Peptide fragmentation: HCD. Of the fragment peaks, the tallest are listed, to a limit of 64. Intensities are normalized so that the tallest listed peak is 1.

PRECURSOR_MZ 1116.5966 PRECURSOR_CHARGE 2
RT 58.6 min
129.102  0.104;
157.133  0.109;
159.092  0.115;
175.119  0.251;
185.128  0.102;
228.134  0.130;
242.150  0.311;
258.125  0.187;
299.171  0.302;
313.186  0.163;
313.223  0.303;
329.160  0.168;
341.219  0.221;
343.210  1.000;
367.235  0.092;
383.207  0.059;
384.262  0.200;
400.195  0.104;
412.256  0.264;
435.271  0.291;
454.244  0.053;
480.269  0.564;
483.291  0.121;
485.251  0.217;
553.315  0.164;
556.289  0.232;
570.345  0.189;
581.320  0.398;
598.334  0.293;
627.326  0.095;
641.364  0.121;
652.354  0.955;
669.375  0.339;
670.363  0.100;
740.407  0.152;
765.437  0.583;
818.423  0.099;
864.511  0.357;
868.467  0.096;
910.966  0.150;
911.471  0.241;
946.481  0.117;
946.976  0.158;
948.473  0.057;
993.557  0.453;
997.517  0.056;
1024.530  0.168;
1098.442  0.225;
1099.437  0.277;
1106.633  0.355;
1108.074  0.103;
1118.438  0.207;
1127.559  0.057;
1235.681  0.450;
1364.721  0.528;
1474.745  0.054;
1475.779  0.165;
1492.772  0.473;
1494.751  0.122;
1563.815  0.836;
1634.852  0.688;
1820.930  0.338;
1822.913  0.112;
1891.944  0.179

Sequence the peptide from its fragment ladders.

The uncharged mass of the precursor at m/z 1116.5966 (2+) is 2231.179 Da.

The y series goes from the C-terminus, and its starting value is water plus a proton (19.018):
y1 175.119: +156.101 = R
y3 343.210: +168.091 = a gap (could be A + P, in either order)
y4 480.269: +137.059 = H
y5 581.320: +101.051 = T
y6 652.354: +71.034 = A
y7 765.437: +113.083 = L/I
y8 864.511: +99.074 = V
y9 993.557: +129.046 = E
y10 1106.633: +113.076 = L/I
y11 1235.681: +129.048 = E
y12 1364.721: +129.040 = E
y13 1492.772: +128.051 = Q
y14 1563.815: +71.043 = A
y15 1634.852: +71.037 = A
y16 1820.930: +186.078 = W
Last y ion to whole peptide (MH+): 411.26 = an unresolved gap

b ladder, read from the N-terminal end, beginning with a proton (1.007):
b2 185.128: +184.121 = a gap (could be A + L/I, in either order)
b3 242.150: +57.022 = G
b4 341.219: +99.069 = V
b5 412.256: +71.037 = A
b6 598.334: +186.078 = W
b7 669.375: +71.041 = A
b8 740.407: +71.032 = A
b9 868.467: +128.060 = Q
b10 997.517: +129.050 = E

Combined: <184.121>GVAWAAQEELEVLATH<168.091>R. These steps give only the mass of each gap. Read L as L or I.

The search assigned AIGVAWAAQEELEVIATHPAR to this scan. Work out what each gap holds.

Gap 184.121 -> AI (184.121)
Gap 168.091 -> PA (168.090)
Peptide mass: 2231.170 Da (calculated).

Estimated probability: 99%
Interpreted peaks: 157.133 is a2; 159.092 is immonium W; 175.119 is y1; 185.128 is b2; 228.134 is int GVA; 242.150 is b3; 258.125 is int AW; 313.223 is a4; 329.160 is int AWA; 341.219 is b4; 343.210 is y3; 384.262 is a5; 412.256 is b5; 480.269 is y4; 581.320 is y5; 598.334 is b6; 652.354 is y6; 669.375 is b7; 740.407 is b8; 765.437 is y7; 864.511 is y8; 868.467 is b9; 910.966 is y16(2+); 911.471 is y16(2+) iso1; 946.481 is y17(2+); 946.976 is y17(2+) iso1; 993.557 is y9; 997.517 is b10; 1024.530 is y19(2+); 1106.633 is y10; 1108.074 is precursor-17(2+); 1235.681 is y11; 1364.721 is y12; 1474.745 is y13-18; 1492.772 is y13; 1563.815 is y14; 1634.852 is y15; 1820.930 is y16; 1891.944 is y17